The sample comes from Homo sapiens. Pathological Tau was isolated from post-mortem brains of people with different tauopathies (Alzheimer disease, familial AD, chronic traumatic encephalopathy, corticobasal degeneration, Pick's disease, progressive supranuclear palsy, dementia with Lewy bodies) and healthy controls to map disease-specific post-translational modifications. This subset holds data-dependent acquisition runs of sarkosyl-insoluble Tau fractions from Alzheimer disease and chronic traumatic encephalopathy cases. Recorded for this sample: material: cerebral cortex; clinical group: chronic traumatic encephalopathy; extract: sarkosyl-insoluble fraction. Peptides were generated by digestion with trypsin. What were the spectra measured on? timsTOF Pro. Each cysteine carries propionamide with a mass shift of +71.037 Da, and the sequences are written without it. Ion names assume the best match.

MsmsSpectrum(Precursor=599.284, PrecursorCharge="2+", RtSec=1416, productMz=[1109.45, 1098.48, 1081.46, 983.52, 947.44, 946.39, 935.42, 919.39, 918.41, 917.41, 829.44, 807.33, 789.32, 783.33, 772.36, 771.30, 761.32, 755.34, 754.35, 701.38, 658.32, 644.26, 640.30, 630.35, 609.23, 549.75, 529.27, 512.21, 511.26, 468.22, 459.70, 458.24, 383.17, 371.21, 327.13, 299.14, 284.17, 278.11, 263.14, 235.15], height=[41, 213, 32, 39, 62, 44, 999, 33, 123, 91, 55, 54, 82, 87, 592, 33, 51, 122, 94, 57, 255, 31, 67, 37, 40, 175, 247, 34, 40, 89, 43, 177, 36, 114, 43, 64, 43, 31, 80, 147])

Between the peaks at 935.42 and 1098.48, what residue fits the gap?
The gap amounts to 163.06; the matching residue is tyrosine (Y) at residue mass 163.06.

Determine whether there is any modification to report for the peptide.
None.

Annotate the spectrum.
284.17	y2
371.21	y3
458.24	y4
529.27	y5
658.32	y6
772.36	y7
935.42	y8
468.22	y8(2+)
1098.48	y9
549.75	y9(2+)
263.14	b2
511.26	y5-H2O
640.30	y6-H2O
754.35	y7-H2O
755.34	y7-NH3
917.41	y8-H2O
918.41	y8-NH3
459.70	y8-NH3(2+)
1081.46	y9-NH3
235.15	a2
278.11	YN internal
299.14	YY-CO internal
327.13	YY internal
383.17	ASSH internal

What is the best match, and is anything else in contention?
VYYNEASSHK
P(correct): 0.99